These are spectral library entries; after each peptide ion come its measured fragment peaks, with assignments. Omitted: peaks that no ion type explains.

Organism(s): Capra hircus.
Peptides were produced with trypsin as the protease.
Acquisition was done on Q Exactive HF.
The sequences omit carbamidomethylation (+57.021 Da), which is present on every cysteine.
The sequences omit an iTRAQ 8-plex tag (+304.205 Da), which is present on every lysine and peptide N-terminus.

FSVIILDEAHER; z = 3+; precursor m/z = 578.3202
<peaks>
peak_mz = 982.489, intensity = 28, assignment = y8
peak_mz = 869.414, intensity = 33, assignment = y7
peak_mz = 864.539, intensity = 14, assignment = b5
peak_mz = 756.326, intensity = 60, assignment = y6
peak_mz = 751.456, intensity = 46, assignment = b4
peak_mz = 641.299, intensity = 57, assignment = y5
peak_mz = 638.377, intensity = 99, assignment = b3
peak_mz = 620.363, intensity = 52, assignment = b3-H2O
peak_mz = 610.384, intensity = 40, assignment = a3
peak_mz = 539.310, intensity = 81, assignment = b2
peak_mz = 521.297, intensity = 69, assignment = b2-H2O
peak_mz = 512.255, intensity = 23, assignment = y4
peak_mz = 452.275, intensity = 61, assignment = b1
peak_mz = 441.220, intensity = 12, assignment = y3
peak_mz = 424.193, intensity = 18, assignment = y3-NH3
peak_mz = 305.210, intensity = 20, assignment = intact tag
peak_mz = 209.104, intensity = 18, assignment = internal AH
peak_mz = 175.119, intensity = 100, assignment = y1
peak_mz = 158.093, intensity = 12, assignment = y1-NH3
peak_mz = 112.087, intensity = 34, assignment = Imm-R-NH3
peak_mz = 110.071, intensity = 63, assignment = Imm-H
peak_mz = 102.055, intensity = 13, assignment = Imm-E
</peaks>
Reliability: 99%

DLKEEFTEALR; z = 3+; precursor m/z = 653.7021
<peaks>
peak_mz = 994.489, intensity = 18, assignment = y8
peak_mz = 865.440, intensity = 15, assignment = y7
peak_mz = 827.944, intensity = 31, assignment = b9-NH3++
peak_mz = 770.434, intensity = 9, assignment = y10++
peak_mz = 736.397, intensity = 25, assignment = y6
peak_mz = 727.410, intensity = 7, assignment = b7-H2O++
peak_mz = 612.351, intensity = 13, assignment = b5++
peak_mz = 589.333, intensity = 10, assignment = y5
peak_mz = 547.829, intensity = 8, assignment = b4++
peak_mz = 533.320, intensity = 20, assignment = b2
peak_mz = 505.329, intensity = 8, assignment = a2
peak_mz = 488.280, intensity = 11, assignment = y4
peak_mz = 483.315, intensity = 10, assignment = b3++
peak_mz = 420.235, intensity = 100, assignment = b1
peak_mz = 359.240, intensity = 29, assignment = y3
peak_mz = 305.210, intensity = 15, assignment = intact tag
peak_mz = 271.177, intensity = 12, assignment = y2-NH3
peak_mz = 175.119, intensity = 74, assignment = y1
peak_mz = 158.093, intensity = 13, assignment = y1-NH3
peak_mz = 112.087, intensity = 9, assignment = Imm-R-NH3
peak_mz = 102.055, intensity = 31, assignment = Imm-E
</peaks>
Reliability: 99%

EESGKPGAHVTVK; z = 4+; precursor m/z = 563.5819
<peaks>
peak_mz = 751.415, intensity = 3, assignment = b9++
peak_mz = 750.501, intensity = 6, assignment = y4
peak_mz = 707.349, intensity = 5, assignment = b4
peak_mz = 682.881, intensity = 31, assignment = b8++
peak_mz = 651.431, intensity = 21, assignment = y3
peak_mz = 650.329, intensity = 2, assignment = b3
peak_mz = 647.362, intensity = 17, assignment = b7++
peak_mz = 570.325, intensity = 47, assignment = b5++
peak_mz = 561.319, intensity = 4, assignment = b5-H2O++
peak_mz = 550.382, intensity = 13, assignment = y2
peak_mz = 535.300, intensity = 2, assignment = a2
peak_mz = 501.277, intensity = 6, assignment = b9+++
peak_mz = 462.246, intensity = 3, assignment = internal PGAHV
peak_mz = 451.314, intensity = 28, assignment = y1
peak_mz = 434.250, intensity = 14, assignment = b1
peak_mz = 363.178, intensity = 5, assignment = internal PGAH
peak_mz = 305.208, intensity = 9, assignment = intact tag
peak_mz = 237.136, intensity = 4, assignment = internal HV
peak_mz = 226.119, intensity = 5, assignment = internal PGA
peak_mz = 209.140, intensity = 5, assignment = internal HV-CO
peak_mz = 201.123, intensity = 2, assignment = internal VT
peak_mz = 183.113, intensity = 2, assignment = internal VT-H2O
peak_mz = 173.129, intensity = 5, assignment = internal VT-CO
peak_mz = 155.081, intensity = 7, assignment = internal PG
peak_mz = 110.071, intensity = 100, assignment = Imm-H
peak_mz = 102.055, intensity = 3, assignment = Imm-E
</peaks>
Reliability: 99%